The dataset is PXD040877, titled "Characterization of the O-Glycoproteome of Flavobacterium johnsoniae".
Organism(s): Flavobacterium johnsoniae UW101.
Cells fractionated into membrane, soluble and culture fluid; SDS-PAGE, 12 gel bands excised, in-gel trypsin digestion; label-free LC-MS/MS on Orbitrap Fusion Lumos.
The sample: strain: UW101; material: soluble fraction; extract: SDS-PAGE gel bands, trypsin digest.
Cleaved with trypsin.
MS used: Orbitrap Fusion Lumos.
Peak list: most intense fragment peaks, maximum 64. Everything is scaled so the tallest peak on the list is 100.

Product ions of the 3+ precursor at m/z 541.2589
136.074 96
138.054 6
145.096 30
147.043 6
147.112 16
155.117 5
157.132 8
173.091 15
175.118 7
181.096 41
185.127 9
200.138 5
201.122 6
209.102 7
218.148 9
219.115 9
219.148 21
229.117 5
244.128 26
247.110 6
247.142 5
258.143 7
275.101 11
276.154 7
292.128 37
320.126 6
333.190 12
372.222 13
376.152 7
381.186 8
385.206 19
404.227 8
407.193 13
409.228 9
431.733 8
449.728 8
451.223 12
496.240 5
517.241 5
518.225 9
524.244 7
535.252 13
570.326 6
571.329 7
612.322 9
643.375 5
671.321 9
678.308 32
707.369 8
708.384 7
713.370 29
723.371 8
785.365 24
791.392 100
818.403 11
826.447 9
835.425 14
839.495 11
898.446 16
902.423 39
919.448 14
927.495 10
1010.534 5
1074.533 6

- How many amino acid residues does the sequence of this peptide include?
  The peptide is 14 residues long.

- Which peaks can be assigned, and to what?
    147.11 y1
  333.19 y2
  404.23 y3
  612.32 y5
  713.37 y6
  826.45 y7
  927.50 y8
  1074.53 y9
  173.09 b2
  320.13 b3
  1010.53 y9-CH4SO
  145.10 a2
  292.13 a3
  535.25 precursor-H2O^3
  376.15 internal-M[Oxidation]VE
  381.19 internal-TAHA

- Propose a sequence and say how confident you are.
  TAM[Oxidation]VEM[Oxidation]TLTAHAWK, 99%
Likely co-fragmented peptide: ALINFDHPR [z=2] - y1 175.12, b2 185.13, y3 409.23, y5 671.32, y6 785.37, y7 898.45